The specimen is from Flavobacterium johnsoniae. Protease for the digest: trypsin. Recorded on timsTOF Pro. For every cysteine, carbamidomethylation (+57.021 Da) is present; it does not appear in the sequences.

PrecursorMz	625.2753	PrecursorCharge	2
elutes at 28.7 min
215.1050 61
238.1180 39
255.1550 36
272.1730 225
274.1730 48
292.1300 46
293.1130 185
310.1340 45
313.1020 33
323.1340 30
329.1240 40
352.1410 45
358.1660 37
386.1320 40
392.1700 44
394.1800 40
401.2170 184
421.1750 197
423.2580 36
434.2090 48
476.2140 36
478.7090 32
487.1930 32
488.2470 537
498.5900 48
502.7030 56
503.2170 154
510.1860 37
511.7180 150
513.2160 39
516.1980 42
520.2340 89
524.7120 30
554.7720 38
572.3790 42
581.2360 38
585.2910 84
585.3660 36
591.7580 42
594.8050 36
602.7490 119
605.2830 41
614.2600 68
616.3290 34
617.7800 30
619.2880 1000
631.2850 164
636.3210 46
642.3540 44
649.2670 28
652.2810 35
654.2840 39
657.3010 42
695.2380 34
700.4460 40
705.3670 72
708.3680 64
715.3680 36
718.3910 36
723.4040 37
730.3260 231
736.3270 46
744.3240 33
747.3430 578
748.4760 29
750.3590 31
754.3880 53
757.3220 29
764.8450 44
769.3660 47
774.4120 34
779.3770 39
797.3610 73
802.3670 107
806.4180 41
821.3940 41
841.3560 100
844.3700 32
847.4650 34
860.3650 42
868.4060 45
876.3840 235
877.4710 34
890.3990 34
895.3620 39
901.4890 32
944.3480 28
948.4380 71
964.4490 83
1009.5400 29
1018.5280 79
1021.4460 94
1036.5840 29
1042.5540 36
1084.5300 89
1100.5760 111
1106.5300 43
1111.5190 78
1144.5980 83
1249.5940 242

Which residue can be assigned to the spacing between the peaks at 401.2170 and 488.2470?
The two peaks differ by 87.0300; this matches serine (S), residue mass 87.0320.

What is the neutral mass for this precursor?
Using (m/z − 1.00728) × 2, the mass is 1248.536 Da.

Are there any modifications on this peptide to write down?
Yes, namely cyclisation to pyroglutamate on the N-terminus.

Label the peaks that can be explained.
272.17 [y2], 401.22 [y3], 488.25 [y4], 619.29 [y5], 747.34 [y6], 876.38 [y7], 520.23 [y8²⁺], 503.22 [b4], 730.33 [y6-NH3], 1021.45 [y8-H2O], 511.72 [y8-NH3²⁺], 293.11 [internal YE], 421.18 [internal YEQ]

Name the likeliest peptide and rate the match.
(-17.03)-QVYEQMSEPR - very strong

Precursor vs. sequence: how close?
Against the calculated m/z of 625.2795, the error is -6.7 ppm.

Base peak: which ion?
The signal at m/z 619.2880 corresponds to y5, namely the last 5 residues (MSEPR), charge 1+.